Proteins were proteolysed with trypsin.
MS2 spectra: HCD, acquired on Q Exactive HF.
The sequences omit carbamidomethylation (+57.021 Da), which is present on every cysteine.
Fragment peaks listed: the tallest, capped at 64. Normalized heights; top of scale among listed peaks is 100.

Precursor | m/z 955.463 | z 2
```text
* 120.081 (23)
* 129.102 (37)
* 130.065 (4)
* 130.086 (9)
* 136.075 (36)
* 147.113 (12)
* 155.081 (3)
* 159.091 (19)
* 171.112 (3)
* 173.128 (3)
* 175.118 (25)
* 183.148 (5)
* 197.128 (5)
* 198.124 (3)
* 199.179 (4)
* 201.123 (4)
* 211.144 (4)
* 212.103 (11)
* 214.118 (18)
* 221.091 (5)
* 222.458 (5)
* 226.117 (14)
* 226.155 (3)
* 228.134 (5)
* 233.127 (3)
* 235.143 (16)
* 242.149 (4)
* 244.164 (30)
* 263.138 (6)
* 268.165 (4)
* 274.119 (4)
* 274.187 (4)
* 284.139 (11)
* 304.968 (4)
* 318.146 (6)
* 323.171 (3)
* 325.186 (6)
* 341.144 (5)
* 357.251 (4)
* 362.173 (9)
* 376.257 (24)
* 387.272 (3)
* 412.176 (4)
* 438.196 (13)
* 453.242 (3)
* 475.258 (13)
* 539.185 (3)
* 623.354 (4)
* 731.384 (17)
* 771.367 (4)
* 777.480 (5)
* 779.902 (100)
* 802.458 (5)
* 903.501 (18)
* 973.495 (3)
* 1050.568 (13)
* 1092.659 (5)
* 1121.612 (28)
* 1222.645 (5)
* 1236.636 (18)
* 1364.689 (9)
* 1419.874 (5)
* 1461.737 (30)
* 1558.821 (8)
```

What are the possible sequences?
YGMPPQDAFTTQWLVR - very high, 99%

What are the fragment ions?
y(13)++ = 779.90, imm(Y) = 136.08, y(12)+ = 1461.74, y(9)+ = 1121.61, y(1)+ = 175.12, imm(F) = 120.08, imm(W) = 159.09, y(10)+ = 1236.64, y(7)+ = 903.50, y(12)++ = 731.38, internal PQ = 226.12, internal PPQD = 438.20, y(8)+ = 1050.57, y(11)+ = 1364.69, y(13)+ = 1558.82, b(2)+ = 221.09, internal PQD = 341.14, y(6)+ = 802.46, y(2)+ = 274.19, internal PQ-CO = 198.12, internal PPQ = 323.17, y(3)+ = 387.27

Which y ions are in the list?
y1, y2, y3, y6, y7, y8, y9, y10, y11, y12 and y13.

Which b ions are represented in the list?
b2.

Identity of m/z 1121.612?
The signal at m/z 1121.612 corresponds to y(9)+, namely the last 9 residues (AFTTQWLVR), charge 1+.

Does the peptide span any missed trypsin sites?
None were missed.